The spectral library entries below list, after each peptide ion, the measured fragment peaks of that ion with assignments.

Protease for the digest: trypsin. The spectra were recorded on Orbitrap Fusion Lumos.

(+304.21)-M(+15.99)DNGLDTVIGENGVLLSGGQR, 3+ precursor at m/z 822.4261
175.1178 12 "y1", 226.8212 100, 298.1387 10, 369.6742 17, 403.7050 29,
417.2172 15 "y4", 418.2974 9, 451.3183 9, 504.2500 31 "y5", 516.2427 14,
525.2480 16, 525.7391 10, 534.2497 36, 560.7832 11, 567.2725 12 "b2",
574.7817 14, 584.3850 9, 617.3332 31 "y6", 675.3979 59, 681.3154 11 "b3",
730.4172 51 "y7", 738.3403 44 "b4", 739.9019 9, 745.2209 9, 794.4725 23,
851.4224 19 "b5", 886.5087 17 "y9", 966.4537 12 "b6", 1000.5521 21 "y10", 1049.4855 25 "b7-H2O",
1067.5009 22 "b7", 1078.2646 9, 1129.5947 14 "y11", 1148.5613 14 "b8-H2O", 1166.5651 18 "b8",
1169.5889 11 "y12-NH3", 1186.6106 57 "y12", 1188.6318 11, 1282.6765 11 "y13-NH3", 1299.6920 33 "y13"
Reliability: 99%

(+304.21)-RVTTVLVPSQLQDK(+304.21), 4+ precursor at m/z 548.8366
212.8582 4, 226.8123 37, 226.8283 57, 230.1695 7, 243.3402 4,
295.1380 4 "internal PSQ-H2O", 305.2141 11 "cleaved tag", 313.1495 13 "internal PSQ", 323.2231 7, 338.7000 7 "y3-H2O++",
388.2867 7, 418.2977 19, 431.2766 14 "b5++", 451.3198 50 "y1", 461.3039 6,
473.8210 9, 487.3154 6, 487.8183 66 "b6++", 523.3550 15, 536.8485 12,
537.3517 100 "b7++", 565.3455 8, 566.3440 34 "y2", 620.3892 25 "b9-H2O++", 629.3918 19 "b9++",
637.9070 12, 677.3788 8 "y3-NH3", 679.4256 10, 693.4175 8 "b10++", 693.9257 8 "b10++ isotope",
694.4048 17 "y3", 745.1748 4, 745.2515 6, 807.4881 4 "y4", 838.0248 5,
939.5237 5, 974.6332 15 "b6", 999.4301 14, 1045.7072 8 "a7", 1073.6995 15 "b7"
Reliability: 99%

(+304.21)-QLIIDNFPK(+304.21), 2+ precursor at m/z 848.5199
226.8178 83, 230.1698 15, 232.1761 5, 233.1797 9, 305.2140 16 "cleaved tag",
387.2730 5, 405.2796 10 "a1", 418.2979 10, 433.2725 56 "b1", 451.3197 18 "y1",
518.3624 12 "a2", 546.3563 52 "b2", 548.3723 100 "y2", 605.3391 11, 631.4457 13 "a3",
659.4420 47 "b3", 695.4406 12 "y3", 696.4442 12, 700.4078 6, 718.4240 16,
745.3799 5, 772.5257 20 "b4", 809.4830 20 "y4", 840.5034 13, 887.5511 26 "b5",
924.5096 17 "y5", 1001.5966 14 "b6", 1002.5903 20, 1037.5981 9 "y6", 1120.6689 5 "a7",
1121.6703 13, 1148.6619 14 "b7", 1149.6675 28, 1263.7671 6 "y8", 1264.7610 6 "y8 isotope",
1392.8198 5, 1535.8947 24, 1537.8984 16, 1538.9006 24, 1541.9095 12
Reliability: 99%

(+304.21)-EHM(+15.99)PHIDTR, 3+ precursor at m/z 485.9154
110.0713 19 "imm. H", 186.3610 15, 226.8112 29, 226.8268 100, 249.6160 8,
272.1639 10, 276.1666 68 "y2", 286.1618 25 "b2++", 322.2421 12, 425.0201 15,
427.0349 10, 434.2576 31 "b1", 446.2528 19, 453.9453 12, 471.0241 18,
494.1091 10, 559.2953 15, 568.3002 15, 571.3152 39 "b2", 738.3888 36 "y6",
815.4095 9 "b4"
Reliability: 99%

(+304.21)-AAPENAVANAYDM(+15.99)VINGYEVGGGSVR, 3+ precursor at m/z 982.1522
175.1186 8 "y1", 226.8247 37, 263.0686 9 "internal DM(+15.99)", 341.1445 14 "internal PEN", 362.1372 6 "internal DM(+15.99)V",
376.2504 16 "b1", 394.2162 54, 400.2293 8 "y4-H2O", 426.1323 10 "internal YDM(+15.99)", 429.7346 100,
447.2876 68 "b2", 456.7595 6, 479.2685 36, 514.7874 16, 532.2823 46 "y6",
598.8165 8, 607.3268 73, 631.3510 25 "y7", 673.3823 26 "b4", 760.3913 17 "y8",
787.4250 23 "b5", 830.4697 6 "a6", 858.4622 62 "b6", 923.4541 10 "y9", 933.9819 24,
957.5302 42 "b7", 980.4785 35 "y10", 1028.5673 24 "b8", 1077.4930 8 "y11-NH3", 1094.5193 58 "y11",
1142.6055 12 "b9", 1207.6038 44 "y12", 1213.6466 14 "b10", 1218.5771 8, 1306.6648 14 "y13",
1389.7091 6 "y14-CH4SO", 1390.7209 7 "y14-CH4SO isotope", 1504.7308 17 "y15-CH4SO", 1667.8065 8 "y16-CH4SO", 2981.1245 9
Reliability: 99%